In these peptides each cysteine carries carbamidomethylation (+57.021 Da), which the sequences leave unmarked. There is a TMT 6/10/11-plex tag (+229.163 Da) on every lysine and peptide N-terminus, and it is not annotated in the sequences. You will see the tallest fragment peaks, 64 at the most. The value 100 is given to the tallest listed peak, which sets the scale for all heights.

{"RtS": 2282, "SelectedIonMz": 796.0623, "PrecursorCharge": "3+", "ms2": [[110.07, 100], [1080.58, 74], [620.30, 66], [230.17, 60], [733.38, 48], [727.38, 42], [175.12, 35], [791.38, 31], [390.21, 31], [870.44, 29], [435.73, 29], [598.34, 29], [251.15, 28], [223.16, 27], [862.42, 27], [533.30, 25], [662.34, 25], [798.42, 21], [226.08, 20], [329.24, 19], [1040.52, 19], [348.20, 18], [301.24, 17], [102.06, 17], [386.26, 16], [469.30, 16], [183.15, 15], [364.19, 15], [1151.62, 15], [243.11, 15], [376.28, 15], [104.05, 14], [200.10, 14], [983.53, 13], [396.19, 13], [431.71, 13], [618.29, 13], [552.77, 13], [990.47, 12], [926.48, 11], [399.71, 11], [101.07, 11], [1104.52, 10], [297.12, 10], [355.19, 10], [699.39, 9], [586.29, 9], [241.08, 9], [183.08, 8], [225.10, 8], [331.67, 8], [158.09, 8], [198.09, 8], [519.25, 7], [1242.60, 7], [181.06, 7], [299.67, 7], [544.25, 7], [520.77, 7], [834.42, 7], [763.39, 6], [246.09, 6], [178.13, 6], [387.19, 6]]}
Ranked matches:
  VGM[Oxidation]EEAQNMAPLHITESQR | confident
Elemental formula: C96[13C]4H165N28[15N]O34S2; Theoretical neutral mass: 2385.1620 Da; Precursor error: +1.3 ppm; Explained intensity: 80%; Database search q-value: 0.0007; Taxon: Mus musculus; Observed mass: 2385.165 Da; Residues the ladder does not order: S17-Q18
Peaks accounted for: Q immonium (101.07), E immonium (102.06), M immonium (104.05), H immonium (110.07), y1-17 (158.09), y1 (175.12), int AQ (200.10), int LH-28 (223.16), cleaved tag (230.17), int QN (243.11), int NM (246.09), int LH (251.15), a1 (301.24), b1 (329.24), int PLH (348.20), b2 (386.26), y3 (390.21), y7^2 (435.73), b3-64 (469.30), y4 (519.25), b3 (533.30), b4-64 (598.34), y5 (620.30), b4 (662.34), b5-64 (727.38), y6 (733.38), a5 (763.39), b5 (791.38), b6-64 (798.42), a6 (834.42), b6 (862.42), y7 (870.44), b7-64 (926.48), y8 (983.53), b7 (990.47), b8-64 (1040.52), y9 (1080.58), b8 (1104.52), y10 (1151.62), b10-64 (1242.60)

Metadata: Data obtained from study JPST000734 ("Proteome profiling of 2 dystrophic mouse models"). Taxon: Mus musculus. Cleavage enzyme: trypsin. Which instrument and fragmentation? Q Exactive and HCD.